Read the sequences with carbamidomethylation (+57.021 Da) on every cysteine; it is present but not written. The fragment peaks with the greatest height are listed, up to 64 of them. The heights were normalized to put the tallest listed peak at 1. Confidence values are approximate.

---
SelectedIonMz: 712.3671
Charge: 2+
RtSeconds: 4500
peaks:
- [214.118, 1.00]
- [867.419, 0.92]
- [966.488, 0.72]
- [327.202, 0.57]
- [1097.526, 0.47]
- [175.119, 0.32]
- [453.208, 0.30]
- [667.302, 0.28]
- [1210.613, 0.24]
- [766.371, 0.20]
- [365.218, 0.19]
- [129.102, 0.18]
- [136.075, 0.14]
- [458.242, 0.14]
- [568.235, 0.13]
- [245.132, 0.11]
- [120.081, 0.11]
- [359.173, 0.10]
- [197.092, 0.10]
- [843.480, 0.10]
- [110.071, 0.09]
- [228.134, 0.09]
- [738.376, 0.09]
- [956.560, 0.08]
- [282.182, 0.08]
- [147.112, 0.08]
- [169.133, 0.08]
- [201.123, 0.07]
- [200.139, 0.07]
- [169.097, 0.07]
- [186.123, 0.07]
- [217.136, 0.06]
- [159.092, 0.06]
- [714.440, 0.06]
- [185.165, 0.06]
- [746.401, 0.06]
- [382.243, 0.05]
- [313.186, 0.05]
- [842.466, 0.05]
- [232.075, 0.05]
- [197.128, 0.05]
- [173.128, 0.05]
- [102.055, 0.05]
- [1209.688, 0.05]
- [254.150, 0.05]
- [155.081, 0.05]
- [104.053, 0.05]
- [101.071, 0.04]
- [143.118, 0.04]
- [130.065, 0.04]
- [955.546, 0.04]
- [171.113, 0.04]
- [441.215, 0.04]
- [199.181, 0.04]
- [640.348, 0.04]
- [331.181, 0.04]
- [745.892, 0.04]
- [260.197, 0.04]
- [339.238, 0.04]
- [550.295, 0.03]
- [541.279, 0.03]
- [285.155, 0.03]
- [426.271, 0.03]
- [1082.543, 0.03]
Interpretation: VNLMVTVVDYDR
Match probability: 99%
Alternatives: n/a
Mods: none; Precursor mass error: +1.4 ppm; Cleavages seen: 9 of 11; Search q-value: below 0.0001; Measured neutral mass: 1422.720 Da
Peak assignments:
b(2)	214.118
y(7)	867.419
y(8)	966.488
b(3)	327.202
y(9)	1097.526
y(1)	175.119
y(3)	453.208
y(5)	667.302
y(10)	1210.613
y(6)	766.371
imm(Y)	136.075
b(4)	458.242
y(4)	568.235
int(LM)	245.132
int(NLM)	359.173
b(2)-NH3	197.092
int(NL)	228.134
int(VT)	201.123
int(NL-CO)	200.139
a(2)	186.123
int(LM-CO)	217.136
int(VT-CO)	173.128
imm(M)	104.053
b(4)-NH3	441.215
b(6)-H2O	640.348

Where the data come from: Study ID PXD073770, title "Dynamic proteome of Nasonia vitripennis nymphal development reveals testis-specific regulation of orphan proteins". The sample was prepared from Nasonia vitripennis. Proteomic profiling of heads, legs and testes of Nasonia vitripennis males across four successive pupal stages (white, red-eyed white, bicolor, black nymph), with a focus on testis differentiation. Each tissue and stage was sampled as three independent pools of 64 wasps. The peptides come from proteins digested with trypsin. Note that the instrument was Q Exactive HF.